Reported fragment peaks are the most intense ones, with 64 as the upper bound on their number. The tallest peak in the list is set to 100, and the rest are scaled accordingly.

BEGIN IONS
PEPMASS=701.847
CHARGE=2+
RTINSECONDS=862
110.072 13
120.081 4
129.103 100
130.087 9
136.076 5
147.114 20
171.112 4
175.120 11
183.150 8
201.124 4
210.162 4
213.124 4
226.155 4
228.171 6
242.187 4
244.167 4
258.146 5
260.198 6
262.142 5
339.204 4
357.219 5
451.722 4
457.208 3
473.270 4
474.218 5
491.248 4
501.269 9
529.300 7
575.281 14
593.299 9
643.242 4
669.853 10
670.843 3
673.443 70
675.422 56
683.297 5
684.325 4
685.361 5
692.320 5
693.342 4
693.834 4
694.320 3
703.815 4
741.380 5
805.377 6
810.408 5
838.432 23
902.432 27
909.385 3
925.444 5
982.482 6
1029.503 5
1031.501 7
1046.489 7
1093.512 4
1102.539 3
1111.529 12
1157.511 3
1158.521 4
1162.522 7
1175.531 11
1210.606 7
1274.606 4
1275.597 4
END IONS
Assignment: KVEGSPPDGM(ox)ELK (prob. 0.99)
Modifications: oxidation on M10 | Chemical formula: C59H99N15O22S | Calculated mass: 1401.6810 Da | Matched intensity: 51% | Bond coverage: 8 of 12 | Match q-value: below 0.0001
Peak annotations:
  129.103 y1-H2O
  902.432 y8
  838.432 y8-CH4SO
  147.114 y1
  1111.529 y11-CH4SO
  1175.531 y11
  669.853 parent-CH4SO++
  130.087 y1-NH3
  501.269 b5
  593.299 y5
  529.300 y5-CH4SO
  1046.489 y10
  1210.606 y12-CH4SO
  228.171 b2
  260.198 y2
  805.377 y7
  810.408 b8
  357.219 b3
  741.380 y7-CH4SO
  693.342 parent-NH3++
  242.187 y2-H2O
  210.162 b2-H2O
  1274.606 y12
  451.722 y8++
  1158.521 y11-H2O isotope
  339.204 b3-H2O
  643.242 internal PPDGM(ox)E
  1157.511 y11-H2O

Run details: Enzyme: trypsin. Frag. method: HCD.